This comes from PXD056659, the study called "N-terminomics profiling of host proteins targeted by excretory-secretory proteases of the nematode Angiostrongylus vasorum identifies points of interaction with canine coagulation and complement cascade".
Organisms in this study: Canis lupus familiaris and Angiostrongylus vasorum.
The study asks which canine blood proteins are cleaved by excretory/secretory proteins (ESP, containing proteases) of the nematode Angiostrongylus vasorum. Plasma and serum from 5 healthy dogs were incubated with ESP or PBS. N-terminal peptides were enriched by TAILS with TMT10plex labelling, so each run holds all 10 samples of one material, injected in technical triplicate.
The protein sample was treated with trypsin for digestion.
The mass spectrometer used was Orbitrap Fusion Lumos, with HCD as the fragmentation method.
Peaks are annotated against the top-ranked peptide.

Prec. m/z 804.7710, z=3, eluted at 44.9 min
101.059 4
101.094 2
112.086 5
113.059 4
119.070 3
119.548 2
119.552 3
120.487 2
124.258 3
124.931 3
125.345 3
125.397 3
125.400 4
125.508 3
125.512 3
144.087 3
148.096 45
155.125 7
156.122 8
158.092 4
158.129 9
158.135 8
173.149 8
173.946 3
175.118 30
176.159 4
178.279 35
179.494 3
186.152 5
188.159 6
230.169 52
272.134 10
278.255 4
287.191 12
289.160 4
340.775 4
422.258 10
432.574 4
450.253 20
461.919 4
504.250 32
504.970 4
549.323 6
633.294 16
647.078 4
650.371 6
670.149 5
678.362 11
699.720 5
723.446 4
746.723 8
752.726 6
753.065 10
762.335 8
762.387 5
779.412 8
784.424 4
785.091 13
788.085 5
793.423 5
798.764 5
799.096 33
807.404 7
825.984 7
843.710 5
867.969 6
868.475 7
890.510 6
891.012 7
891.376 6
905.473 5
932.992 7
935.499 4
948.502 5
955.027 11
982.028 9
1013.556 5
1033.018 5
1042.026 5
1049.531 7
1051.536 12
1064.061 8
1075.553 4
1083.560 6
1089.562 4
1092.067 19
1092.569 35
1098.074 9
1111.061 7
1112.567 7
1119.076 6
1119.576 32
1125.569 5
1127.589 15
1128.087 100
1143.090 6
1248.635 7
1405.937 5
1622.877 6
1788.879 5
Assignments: {"112.086": "imm R-NH3", "158.092": "y1-NH3", "175.118": "y1", "230.169": "intact tag", "272.134": "y2-NH3", "287.191": "b1", "289.160": "y2", "422.258": "a2", "450.253": "b2", "504.250": "y5", "549.323": "b3", "633.294": "y6", "650.371": "a4", "678.362": "b4", "762.335": "y7", "779.412": "a5", "798.764": "p-H2O 3+", "799.096": "p-NH3 3+", "807.404": "b5", "825.984": "b8 2+", "867.969": "y11 2+", "868.475": "y11 2+ isotope", "890.510": "b9 2+", "891.012": "b9 2+ isotope", "891.376": "y8", "955.027": "b10 2+", "982.028": "y13 2+", "1248.635": "y9"}
Candidates:
1. (+229.16)-GYVEEK(+229.16)K(+229.16)EEEGSANR | high
PTMs: a TMT 6/10/11-plex tag on the N-terminus, a TMT 6/10/11-plex tag on K6 and a TMT 6/10/11-plex tag on K7; Chemical formula: C95[13C]12H173N24[15N]3O35; Calculated mass: 2411.2901 Da; Matched intensity: 36%; Bonds covered: 12 of 14; Neutral mass: 2411.291 Da; Order taken from the database: G11-A13